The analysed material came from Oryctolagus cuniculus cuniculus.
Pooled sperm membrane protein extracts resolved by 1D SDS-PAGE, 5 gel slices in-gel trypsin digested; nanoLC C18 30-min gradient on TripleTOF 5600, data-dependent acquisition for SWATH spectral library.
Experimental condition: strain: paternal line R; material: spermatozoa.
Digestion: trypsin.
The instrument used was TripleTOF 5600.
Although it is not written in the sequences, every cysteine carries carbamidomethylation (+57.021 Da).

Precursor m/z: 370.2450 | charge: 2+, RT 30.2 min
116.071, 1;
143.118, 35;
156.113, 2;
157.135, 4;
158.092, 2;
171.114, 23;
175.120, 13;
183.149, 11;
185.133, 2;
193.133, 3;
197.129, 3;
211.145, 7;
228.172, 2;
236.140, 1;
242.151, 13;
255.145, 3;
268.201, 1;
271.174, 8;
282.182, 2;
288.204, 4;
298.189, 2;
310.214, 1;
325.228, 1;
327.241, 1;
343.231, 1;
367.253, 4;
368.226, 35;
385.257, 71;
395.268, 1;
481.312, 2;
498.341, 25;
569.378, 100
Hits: {"GLALPIR": "95%"}
Mods: none; Chemical formula: C34H62N10O8; Explained intensity: 92%; Bonds covered: 5 of 6; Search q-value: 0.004; Observed mass: 738.475 Da; Residues the ladder does not order: G1-L2
Explained peaks:
175.120	y1
288.204	y2
385.257	y3
498.341	y4
569.378	y5
171.114	b2
242.151	b3
158.092	y1-NH3
271.174	y2-NH3
368.226	y3-NH3
481.312	y4-NH3
143.118	a2
183.149	int LP-CO
211.145	int LP
282.182	int ALP
395.268	int LALP